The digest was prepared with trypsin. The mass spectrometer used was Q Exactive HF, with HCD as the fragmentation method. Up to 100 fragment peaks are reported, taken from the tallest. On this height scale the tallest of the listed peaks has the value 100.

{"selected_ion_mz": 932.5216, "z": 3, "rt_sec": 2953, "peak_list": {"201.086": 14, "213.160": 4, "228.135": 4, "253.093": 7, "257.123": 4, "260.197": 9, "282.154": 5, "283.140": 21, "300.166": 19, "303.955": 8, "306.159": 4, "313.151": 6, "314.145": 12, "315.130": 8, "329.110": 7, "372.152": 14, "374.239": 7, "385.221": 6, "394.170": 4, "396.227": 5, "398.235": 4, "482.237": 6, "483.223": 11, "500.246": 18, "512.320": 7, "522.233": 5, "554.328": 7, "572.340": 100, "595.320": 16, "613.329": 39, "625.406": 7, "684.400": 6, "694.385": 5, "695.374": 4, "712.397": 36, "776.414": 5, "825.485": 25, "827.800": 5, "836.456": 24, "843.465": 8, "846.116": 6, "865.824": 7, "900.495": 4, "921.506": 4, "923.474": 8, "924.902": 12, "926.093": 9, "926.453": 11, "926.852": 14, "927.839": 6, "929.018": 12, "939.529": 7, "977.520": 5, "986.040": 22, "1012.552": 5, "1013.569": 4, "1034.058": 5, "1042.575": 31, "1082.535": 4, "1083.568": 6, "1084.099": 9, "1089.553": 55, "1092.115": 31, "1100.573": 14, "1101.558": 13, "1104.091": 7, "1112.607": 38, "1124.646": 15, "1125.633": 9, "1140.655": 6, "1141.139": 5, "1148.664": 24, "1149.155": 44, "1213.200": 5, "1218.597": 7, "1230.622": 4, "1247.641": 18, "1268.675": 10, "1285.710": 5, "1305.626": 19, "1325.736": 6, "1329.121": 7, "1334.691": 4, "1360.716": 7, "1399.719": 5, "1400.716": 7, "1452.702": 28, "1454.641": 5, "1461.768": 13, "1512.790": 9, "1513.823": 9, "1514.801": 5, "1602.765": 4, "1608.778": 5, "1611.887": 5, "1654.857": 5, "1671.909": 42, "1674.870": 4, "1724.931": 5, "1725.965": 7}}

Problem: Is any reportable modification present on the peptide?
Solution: No modifications to list.

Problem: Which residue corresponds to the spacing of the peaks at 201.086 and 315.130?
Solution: The residue mass of asparagine (N) is 114.043, which matches the gap of 114.044.

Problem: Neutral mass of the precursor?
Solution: With 1.00728 as the proton mass, (m/z − 1.00728) × 3 = 2794.543 Da.

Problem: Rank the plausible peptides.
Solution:
#1 AENGKLVINGKPITIFQERDPTNIK: 0.99

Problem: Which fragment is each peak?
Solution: 201.086 is b2; 213.160 is int. LV; 228.135 is int. IN; 260.197 is y2; 300.166 is int. NGK; 313.151 is int. PTN; 315.130 is b3; 372.152 is b4; 374.239 is y3; 482.237 is b5-H2O; 483.223 is b5-NH3; 500.246 is b5; 554.328 is y5-H2O; 572.340 is y5; 595.320 is b6-H2O; 613.329 is b6; 684.400 is a7; 694.385 is b7-H2O; 695.374 is b7-NH3; 712.397 is b7; 825.485 is b8; 836.456 is y14^2+; 843.465 is y7; 865.824 is y23^3+; 900.495 is y15^2+; 921.506 is b9-H2O; 926.852 is p-NH3^3+; 929.018 is y16^2+; 939.529 is b9; 977.520 is y17-NH3^2+; 986.040 is y17^2+; 1034.058 is y18-NH3^2+; 1042.575 is y18^2+; 1092.115 is y19^2+; 1100.573 is y9; 1104.091 is b20-NH3^2+; 1112.607 is b20^2+; 1124.646 is b11; 1148.664 is y20^2+; 1230.622 is y10-NH3; 1247.641 is y10; 1268.675 is b23^2+; 1360.716 is y11; 1461.768 is y12; 1671.909 is y14
Another precursor seems to contribute: NAAGVFSEPSESTGAITAR, charge 2, m/z 932.96; its peaks: 257.123 is b3; 314.145 is b4; 1089.553 is y11; 1218.597 is y12; 1305.626 is y13; 1452.702 is y14; 1608.778 is y16